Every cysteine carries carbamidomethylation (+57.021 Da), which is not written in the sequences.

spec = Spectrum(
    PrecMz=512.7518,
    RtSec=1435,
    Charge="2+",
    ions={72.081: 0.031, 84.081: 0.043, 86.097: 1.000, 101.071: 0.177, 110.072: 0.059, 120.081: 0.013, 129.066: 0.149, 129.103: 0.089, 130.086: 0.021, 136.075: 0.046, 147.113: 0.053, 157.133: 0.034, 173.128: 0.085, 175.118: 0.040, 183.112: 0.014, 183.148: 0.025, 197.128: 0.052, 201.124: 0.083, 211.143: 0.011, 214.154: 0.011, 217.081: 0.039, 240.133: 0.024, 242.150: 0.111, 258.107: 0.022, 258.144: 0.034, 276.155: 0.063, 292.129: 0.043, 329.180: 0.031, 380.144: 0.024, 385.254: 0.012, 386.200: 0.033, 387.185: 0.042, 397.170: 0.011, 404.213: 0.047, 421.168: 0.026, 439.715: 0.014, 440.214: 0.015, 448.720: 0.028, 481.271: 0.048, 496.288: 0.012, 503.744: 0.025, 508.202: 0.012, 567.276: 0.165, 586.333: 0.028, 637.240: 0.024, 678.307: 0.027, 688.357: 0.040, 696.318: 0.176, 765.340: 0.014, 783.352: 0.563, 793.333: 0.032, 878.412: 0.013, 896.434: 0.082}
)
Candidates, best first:
1) GALSEYQEK 99%
Formula: C44H69N11O17
Calculated mass: 1023.4873 Da
Precursor mass error: +1.7 ppm
Cleavages seen: 7 of 8
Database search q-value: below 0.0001
Measured neutral mass: 1023.489 Da
Ion assignments: 84.081 -> immonium K-17, 86.097 -> immonium L/I, 101.071 -> a2, 129.066 -> b2, 129.103 -> y1-18, 130.086 -> y1-17, 136.075 -> immonium Y, 147.113 -> y1, 173.128 -> int(LS-28), 183.112 -> int(LS-18), 201.124 -> int(LS), 214.154 -> a3, 217.081 -> int(SE), 242.150 -> b3, 258.107 -> int(QE), 258.144 -> y2-18, 276.155 -> y2, 292.129 -> int(YQ), 329.180 -> b4, 380.144 -> int(SEY), 386.200 -> y3-18, 387.185 -> y3-17, 404.213 -> y3, 421.168 -> int(EYQ), 439.715 -> y7-18^2, 440.214 -> b5-18, 448.720 -> y7^2, 503.744 -> precursor-18^2, 508.202 -> int(SEYQ), 567.276 -> y4, 678.307 -> y5-18, 696.318 -> y5, 765.340 -> y6-18, 783.352 -> y6, 896.434 -> y7

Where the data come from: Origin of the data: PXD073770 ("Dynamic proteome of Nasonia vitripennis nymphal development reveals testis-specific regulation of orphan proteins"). organism=Nasonia vitripennis. Protease for the digest: trypsin. MS instrument: Q Exactive HF.